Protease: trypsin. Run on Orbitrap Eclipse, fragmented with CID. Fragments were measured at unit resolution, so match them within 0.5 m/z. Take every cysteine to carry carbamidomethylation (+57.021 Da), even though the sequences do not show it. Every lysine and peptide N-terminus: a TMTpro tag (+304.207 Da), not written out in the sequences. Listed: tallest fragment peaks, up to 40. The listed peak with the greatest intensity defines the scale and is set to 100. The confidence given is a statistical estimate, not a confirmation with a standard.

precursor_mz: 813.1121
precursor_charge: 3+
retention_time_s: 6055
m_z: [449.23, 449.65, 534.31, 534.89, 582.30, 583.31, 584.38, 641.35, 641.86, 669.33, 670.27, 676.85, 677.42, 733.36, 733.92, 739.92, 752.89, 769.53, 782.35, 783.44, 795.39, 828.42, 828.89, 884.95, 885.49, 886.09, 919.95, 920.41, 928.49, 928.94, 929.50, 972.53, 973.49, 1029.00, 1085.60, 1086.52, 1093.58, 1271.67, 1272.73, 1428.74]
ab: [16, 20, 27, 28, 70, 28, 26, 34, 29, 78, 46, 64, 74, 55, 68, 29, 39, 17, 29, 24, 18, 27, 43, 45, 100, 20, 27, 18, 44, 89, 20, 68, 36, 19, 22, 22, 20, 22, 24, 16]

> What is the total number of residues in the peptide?
Residues: 19.

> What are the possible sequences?
#1 LDHVAGLGVDAIW(kyn)LSPFYR, probability 0.90

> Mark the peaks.
449.23  b6²⁺
534.31  b8²⁺
582.30  y4
583.31  y4 isotope
641.35  b10²⁺
669.33  y5
676.85  b11²⁺
733.92  b12²⁺
769.53  b4
782.35  y6
828.89  b13²⁺
885.49  b14²⁺
928.94  b15²⁺
972.53  y7
973.49  y7 isotope
1085.60  y8
1271.67  y10

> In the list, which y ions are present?
y4, y5, y6, y7, y8 and y10.